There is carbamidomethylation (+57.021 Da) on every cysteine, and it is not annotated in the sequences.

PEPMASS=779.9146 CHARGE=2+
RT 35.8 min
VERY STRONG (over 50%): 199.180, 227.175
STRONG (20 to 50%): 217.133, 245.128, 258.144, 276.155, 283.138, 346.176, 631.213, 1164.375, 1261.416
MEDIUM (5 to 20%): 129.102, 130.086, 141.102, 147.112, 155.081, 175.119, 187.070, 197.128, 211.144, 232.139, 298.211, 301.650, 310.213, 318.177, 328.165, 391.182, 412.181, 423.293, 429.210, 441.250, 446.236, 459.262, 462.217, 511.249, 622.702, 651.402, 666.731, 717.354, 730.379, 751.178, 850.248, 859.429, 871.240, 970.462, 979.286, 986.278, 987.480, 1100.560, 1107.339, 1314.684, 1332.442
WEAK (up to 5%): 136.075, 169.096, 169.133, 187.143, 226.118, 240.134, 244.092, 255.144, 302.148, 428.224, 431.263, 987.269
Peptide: PFTILQENAVQGNK (firm, 99%)
Molecular formula: C69H111N19O22 | Precursor error: -0.3 ppm | Bonds covered: 9 of 13 | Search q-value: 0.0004 | Taxon: Mus musculus | Residues whose order the peaks leave open: P1-F2, N8-V10, G12-N13
Marked peaks: 129.102: y1-H2O | 130.086: y1-NH3 | 147.112: y1 | 217.133: a2 | 245.128: b2 | 318.177: y3 | 328.165: b3-H2O | 346.176: b3 | 428.224: y4-H2O | 429.210: y4-NH3 | 431.263: a4 | 441.250: b4-H2O | 446.236: y4 | 459.262: b4 | 730.379: y7 | 859.429: y8 | 970.462: y9-NH3 | 987.480: y9 | 1100.560: y10 | 1314.684: y12

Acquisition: Organism: Mus musculus. The digest was prepared with trypsin. Tandem mass spectra were obtained on Q Exactive HF by means of HCD fragmentation.